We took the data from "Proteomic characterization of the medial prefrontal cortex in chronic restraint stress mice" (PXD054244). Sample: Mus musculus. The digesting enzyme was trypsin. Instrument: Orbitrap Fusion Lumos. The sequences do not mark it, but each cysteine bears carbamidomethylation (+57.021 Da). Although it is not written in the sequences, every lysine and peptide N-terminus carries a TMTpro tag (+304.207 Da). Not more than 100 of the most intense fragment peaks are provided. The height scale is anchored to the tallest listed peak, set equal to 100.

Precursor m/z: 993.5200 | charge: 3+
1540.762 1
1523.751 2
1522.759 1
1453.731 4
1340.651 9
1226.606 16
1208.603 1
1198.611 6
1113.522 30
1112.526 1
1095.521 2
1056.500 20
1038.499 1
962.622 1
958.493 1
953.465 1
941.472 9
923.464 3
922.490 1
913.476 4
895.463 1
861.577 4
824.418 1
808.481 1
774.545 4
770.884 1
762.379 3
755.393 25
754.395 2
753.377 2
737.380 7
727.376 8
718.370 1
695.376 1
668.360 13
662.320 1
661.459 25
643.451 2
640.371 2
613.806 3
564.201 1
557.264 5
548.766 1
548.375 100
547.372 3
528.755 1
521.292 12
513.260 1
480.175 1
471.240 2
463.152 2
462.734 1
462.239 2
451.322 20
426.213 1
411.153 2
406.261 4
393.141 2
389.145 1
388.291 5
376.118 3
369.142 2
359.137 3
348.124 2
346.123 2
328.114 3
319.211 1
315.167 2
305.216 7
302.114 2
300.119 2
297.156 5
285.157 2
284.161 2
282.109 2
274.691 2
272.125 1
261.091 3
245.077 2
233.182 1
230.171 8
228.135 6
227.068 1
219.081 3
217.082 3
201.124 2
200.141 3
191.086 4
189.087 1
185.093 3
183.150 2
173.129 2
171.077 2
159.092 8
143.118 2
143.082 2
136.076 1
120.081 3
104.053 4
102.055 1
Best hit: TDFSWDGINLSMEDTTSILPK, 0.99
Mods: only the fixed ones
Theoretical neutral mass: 2977.5240 Da
Matched intensity: 82%
Cleavages seen: 17 of 20
Protein: Protein FAM131B (Fam131b, Q3TY60)
Measured neutral mass: 2977.538 Da
Residues whose order the peaks leave open: M12-T15
Peak identities: 102.055 (E immonium), 104.053 (M immonium), 120.081 (F immonium), 159.092 (W immonium), 171.077 (internal TS-H2O), 173.129 (internal LS-CO), 189.087 (internal TS), 191.086 (internal SM-CO), 200.141 (internal IN-CO), 201.124 (internal LS), 217.082 (internal DT), 219.081 (internal SM), 227.068 (internal ED-H2O), 228.135 (internal IN), 245.077 (internal ED), 261.091 (internal ME), 274.691 (y2++), 285.157 (internal GIN), 297.156 (internal NLS-H2O), 302.114 (internal WD), 305.216 (cleaved tag), 315.167 (internal NLS), 328.114 (internal EDT-H2O), 346.123 (internal EDT), 348.124 (internal SME), 359.137 (internal WDG), 376.118 (internal MED), 389.145 (internal SWD), 406.261 (b1), 451.322 (y1), 463.152 (internal SMED), 521.292 (b2), 548.375 (y2), 640.371 (a3), 643.451 (y3-H2O), 661.459 (y3), 668.360 (b3), 737.380 (b4-H2O), 755.393 (b4), 774.545 (y4), 861.577 (y5), 913.476 (a5), 923.464 (b5-H2O), 941.472 (b5), 962.622 (y6), 1038.499 (b6-H2O), 1056.500 (b6), 1095.521 (b7-H2O), 1113.522 (b7), 1198.611 (a8), 1208.603 (b8-H2O), 1226.606 (b8), 1340.651 (b9), 1453.731 (b10), 1522.759 (b11-H2O), 1523.751 (b11-NH3), 1540.762 (b11)